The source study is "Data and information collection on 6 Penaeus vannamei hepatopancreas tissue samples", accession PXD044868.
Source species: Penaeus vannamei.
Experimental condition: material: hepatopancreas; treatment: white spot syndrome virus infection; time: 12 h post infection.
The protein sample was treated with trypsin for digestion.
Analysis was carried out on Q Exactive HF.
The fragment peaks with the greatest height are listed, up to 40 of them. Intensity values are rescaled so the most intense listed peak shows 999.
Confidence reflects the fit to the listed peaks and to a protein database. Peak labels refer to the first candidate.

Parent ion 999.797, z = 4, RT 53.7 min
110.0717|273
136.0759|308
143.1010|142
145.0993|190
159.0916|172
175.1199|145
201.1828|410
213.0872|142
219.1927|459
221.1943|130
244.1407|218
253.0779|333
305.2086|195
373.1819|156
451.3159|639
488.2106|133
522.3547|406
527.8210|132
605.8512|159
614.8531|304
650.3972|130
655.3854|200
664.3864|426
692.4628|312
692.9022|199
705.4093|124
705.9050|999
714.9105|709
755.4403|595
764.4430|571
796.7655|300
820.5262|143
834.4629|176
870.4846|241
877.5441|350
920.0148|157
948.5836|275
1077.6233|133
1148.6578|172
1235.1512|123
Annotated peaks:
  451.32 y1
  522.35 y2
  692.46 y4
  820.53 y6
  877.54 y7
  948.58 y8
  1077.62 y9
  1148.66 y10
  1235.15 y22++
  527.82 b4++
  614.85 b6++
  664.39 b7++
  714.91 b8++
  764.44 b9++
  870.48 b11++
  920.01 b12++
  796.77 b17+++
  834.46 b18+++
  605.85 b6-H2O++
  655.39 b7-H2O++
  705.91 b8-H2O++
  755.44 b9-H2O++
  213.09 internal PD
  110.07 immonium H
Suggested sequence: [+304.2054]-K[+304.2054]STESSVTVPDVPSIHDLFAEAEAGGAGLAK[+304.2054]
Chance of being right: 99%
Not ruled out: none
Formula: C155[13C]21H287N44[15N]3O57
Matched intensity: 70%
Backbone bonds with an ion: 17 of 30
Observed mass: 3995.159 Da
Residues the ladder does not order: K1-E4, P10-D11, P13-D17, F19-E21, G26-A27, G28-L29